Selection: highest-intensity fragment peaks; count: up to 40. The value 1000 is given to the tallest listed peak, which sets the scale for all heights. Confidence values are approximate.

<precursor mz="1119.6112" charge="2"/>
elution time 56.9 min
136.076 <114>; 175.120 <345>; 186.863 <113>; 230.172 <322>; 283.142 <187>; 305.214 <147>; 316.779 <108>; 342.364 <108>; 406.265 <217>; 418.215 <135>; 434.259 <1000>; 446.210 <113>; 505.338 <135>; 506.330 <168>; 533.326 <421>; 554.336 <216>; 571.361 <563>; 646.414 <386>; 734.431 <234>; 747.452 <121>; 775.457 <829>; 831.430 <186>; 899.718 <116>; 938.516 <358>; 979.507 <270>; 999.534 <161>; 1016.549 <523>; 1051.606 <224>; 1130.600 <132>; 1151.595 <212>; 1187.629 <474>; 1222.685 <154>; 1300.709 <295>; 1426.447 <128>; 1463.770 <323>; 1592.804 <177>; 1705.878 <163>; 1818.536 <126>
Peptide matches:
- [TMTpro]-EVLEYLGNPANYPVSIR: 0.99
Elemental formula: C96[13C]7H161N23[15N]2O30 | Calculated monoisotopic mass: 2237.2017 Da | Cleavages seen: 11 of 16 | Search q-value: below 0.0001 | Observed mass: 2237.208 Da | Residues whose order the peaks leave open: P9-N11, P13-I16
Matched peaks: 175.120 -> y1, 571.361 -> y5, 734.431 -> y6, 1016.549 -> y9, 1130.600 -> y10, 1187.629 -> y11, 1300.709 -> y12, 1463.770 -> y13, 1592.804 -> y14, 1705.878 -> y15, 434.259 -> b1, 533.326 -> b2, 646.414 -> b3, 775.457 -> b4, 938.516 -> b5, 1051.606 -> b6, 1222.685 -> b8, 554.336 -> y5-17, 831.430 -> y7-17, 999.534 -> y9-17, 406.265 -> a1, 505.338 -> a2, 283.142 -> int NPA, 136.076 -> imm. Y, 305.214 -> whole tag

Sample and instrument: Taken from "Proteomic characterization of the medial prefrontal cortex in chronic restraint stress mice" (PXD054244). Source organism: Mus musculus. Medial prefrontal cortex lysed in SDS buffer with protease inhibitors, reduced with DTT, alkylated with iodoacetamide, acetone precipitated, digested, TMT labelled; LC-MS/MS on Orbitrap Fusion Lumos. The protease here was trypsin. MS/MS acquired on Orbitrap Fusion Lumos.